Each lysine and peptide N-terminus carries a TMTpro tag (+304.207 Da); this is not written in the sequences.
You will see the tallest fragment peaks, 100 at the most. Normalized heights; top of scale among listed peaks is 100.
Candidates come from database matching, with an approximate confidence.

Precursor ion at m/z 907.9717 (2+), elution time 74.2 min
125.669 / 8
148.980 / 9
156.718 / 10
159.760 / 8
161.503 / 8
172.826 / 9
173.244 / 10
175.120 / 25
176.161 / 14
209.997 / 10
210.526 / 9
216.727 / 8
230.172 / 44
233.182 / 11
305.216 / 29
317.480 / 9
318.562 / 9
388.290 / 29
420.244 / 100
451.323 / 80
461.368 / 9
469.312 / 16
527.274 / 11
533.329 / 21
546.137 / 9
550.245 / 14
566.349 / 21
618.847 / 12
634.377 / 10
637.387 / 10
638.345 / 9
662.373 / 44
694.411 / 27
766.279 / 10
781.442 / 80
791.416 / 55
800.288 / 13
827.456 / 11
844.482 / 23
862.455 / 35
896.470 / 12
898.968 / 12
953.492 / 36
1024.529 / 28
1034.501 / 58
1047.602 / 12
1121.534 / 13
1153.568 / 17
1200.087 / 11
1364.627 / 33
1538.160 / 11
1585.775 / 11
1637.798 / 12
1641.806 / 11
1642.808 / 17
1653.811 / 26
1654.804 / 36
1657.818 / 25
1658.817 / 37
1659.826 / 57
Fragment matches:
- 451.32: y1 +K
- 566.35: y2 +D
- 637.39: y3 +A
- 694.41: y4 +G
- 781.44: y5 +S
- 896.47: y6 +D
- 953.49: y7 +G
- 1024.53: y8 +A
- 1153.57: y9 +E
- 420.24: b1 +D
- 533.33: b2 +L
- 662.37: b3 +E
- 791.42: b4 +E
- 862.46: b5 +A
- 1034.50: b7 +GD
- 1121.53: b8 +S
- 1364.63: b11 +GAD
- 634.38: a3
- 898.97: prec-H2O++
- 305.22: whole tag
Sequence: DLEEAGDSGADK
ID confidence: 99%
Modified residues: only the fixed ones; Chemical formula: C63[13C]14H125N15[15N]4O30; Calculated monoisotopic mass: 1813.9191 Da; Precursor error: +5.4 ppm; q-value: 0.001; From protein: Golgi-specific brefeldin A-resistance guanine nucleotide exchange factor 1 (Gbf1, Q6DFZ1); Taxon: Mus musculus

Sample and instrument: Sample from Mus musculus. Sample details: run type: fraction series; material: hippocampus; fraction: 11. Protease for the digest: trypsin. Acquisition: HCD on Orbitrap Exploris 480.